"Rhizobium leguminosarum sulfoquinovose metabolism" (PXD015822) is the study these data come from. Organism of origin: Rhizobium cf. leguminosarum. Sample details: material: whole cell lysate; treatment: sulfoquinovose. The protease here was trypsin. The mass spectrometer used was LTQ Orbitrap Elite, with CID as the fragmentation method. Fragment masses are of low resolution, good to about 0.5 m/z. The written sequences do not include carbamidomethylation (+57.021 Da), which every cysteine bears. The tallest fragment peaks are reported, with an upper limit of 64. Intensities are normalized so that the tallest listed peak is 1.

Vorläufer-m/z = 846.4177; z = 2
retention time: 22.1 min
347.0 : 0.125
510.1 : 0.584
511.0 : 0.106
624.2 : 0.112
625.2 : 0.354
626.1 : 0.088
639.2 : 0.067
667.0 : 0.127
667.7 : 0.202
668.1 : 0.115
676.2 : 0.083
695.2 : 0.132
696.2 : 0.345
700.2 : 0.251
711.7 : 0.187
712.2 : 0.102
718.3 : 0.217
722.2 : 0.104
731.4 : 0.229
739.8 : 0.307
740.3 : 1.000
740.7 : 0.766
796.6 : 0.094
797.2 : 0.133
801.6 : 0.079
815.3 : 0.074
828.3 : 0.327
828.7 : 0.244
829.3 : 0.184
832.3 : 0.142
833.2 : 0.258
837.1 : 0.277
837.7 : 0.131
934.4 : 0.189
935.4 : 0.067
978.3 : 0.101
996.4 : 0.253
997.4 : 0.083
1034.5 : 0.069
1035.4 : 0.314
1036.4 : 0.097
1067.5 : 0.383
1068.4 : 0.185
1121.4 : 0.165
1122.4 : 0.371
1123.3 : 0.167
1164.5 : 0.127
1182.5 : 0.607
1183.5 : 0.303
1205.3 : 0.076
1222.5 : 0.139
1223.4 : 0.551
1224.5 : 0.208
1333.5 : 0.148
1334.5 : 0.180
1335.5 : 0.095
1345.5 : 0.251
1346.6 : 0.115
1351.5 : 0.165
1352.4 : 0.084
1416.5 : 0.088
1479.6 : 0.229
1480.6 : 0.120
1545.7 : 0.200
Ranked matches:
  VIGAQTSTTHAN[+0.9840]YAEK, firm
Molecular formula: C72H114N20O27
Monoisotopic mass: 1690.8162 Da
Precursor neutral mass: 1690.821 Da
Residues whose order the peaks leave open: V1-I2
Identified fragments:
* 347.0 = y(3)
* 510.1 = y(4)
* 511.0 = y(4) isotope
* 625.2 = y(5)
* 626.1 = y(5) isotope
* 639.2 = b(7)-H2O
* 676.2 = y(12)++
* 696.2 = y(6)
* 711.7 = y(13)++
* 731.4 = y(14)-H2O++
* 740.7 = y(14)++
* 815.3 = y(7)-H2O
* 833.2 = y(7)
* 837.1 = precursor-H2O++
* 934.4 = y(8)
* 935.4 = y(8) isotope
* 996.4 = b(10)
* 997.4 = b(10) isotope
* 1035.4 = y(9)
* 1036.4 = y(9) isotope
* 1067.5 = b(11)
* 1068.4 = b(11) isotope
* 1122.4 = y(10)
* 1123.3 = y(10) isotope
* 1164.5 = b(12)-H2O
* 1182.5 = b(12)
* 1183.5 = b(12) isotope
* 1205.3 = y(11)-H2O
* 1223.4 = y(11)
* 1224.5 = y(11) isotope
* 1333.5 = y(12)-H2O
* 1334.5 = y(12)-NH3
* 1335.5 = y(12)-NH3 isotope
* 1345.5 = b(13)
* 1346.6 = b(13) isotope
* 1351.5 = y(12)
* 1352.4 = y(12) isotope
* 1416.5 = b(14)
* 1479.6 = y(14)
* 1480.6 = y(14) isotope
* 1545.7 = b(15)